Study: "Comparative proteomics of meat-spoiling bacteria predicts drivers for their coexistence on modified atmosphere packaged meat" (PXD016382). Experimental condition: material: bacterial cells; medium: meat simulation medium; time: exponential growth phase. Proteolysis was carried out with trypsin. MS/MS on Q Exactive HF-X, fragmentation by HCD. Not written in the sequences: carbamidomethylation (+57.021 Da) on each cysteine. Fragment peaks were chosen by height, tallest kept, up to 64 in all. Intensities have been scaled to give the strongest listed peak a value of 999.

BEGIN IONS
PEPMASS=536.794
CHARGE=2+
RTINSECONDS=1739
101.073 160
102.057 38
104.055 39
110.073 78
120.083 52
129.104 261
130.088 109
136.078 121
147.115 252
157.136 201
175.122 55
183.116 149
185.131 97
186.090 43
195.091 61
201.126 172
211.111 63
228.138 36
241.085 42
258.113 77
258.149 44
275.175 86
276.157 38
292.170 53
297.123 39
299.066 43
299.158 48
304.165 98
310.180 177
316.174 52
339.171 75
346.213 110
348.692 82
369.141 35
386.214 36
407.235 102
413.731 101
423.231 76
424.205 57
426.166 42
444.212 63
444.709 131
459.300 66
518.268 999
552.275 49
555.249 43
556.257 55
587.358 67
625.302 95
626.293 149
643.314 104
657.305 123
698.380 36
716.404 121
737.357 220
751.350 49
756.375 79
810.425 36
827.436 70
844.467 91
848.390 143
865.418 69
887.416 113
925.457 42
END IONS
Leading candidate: EVQEQLAGAK
Assignment confidence: 0.99
Also possible: none
Intensity explained: 29%
Bond coverage: 7 of 9
Source protein: Peptide chain release factor 1 (prfA, A0A1D2KDG6)
Location: 53-62
Taxon: Brochothrix thermosphacta
Precursor neutral mass: 1071.573 Da
Matched peaks: 101.073 Q immonium, 102.057 a1, 129.104 y1-H2O, 130.088 y1-NH3, 147.115 y1, 201.126 a2, 211.111 b2-H2O, 258.149 y3-NH3, 275.175 y3, 339.171 b3-H2O, 346.213 y4, 413.731 y8-H2O 2+, 459.300 y5, 587.358 y6, 716.404 y7, 827.436 y8-NH3, 844.467 y8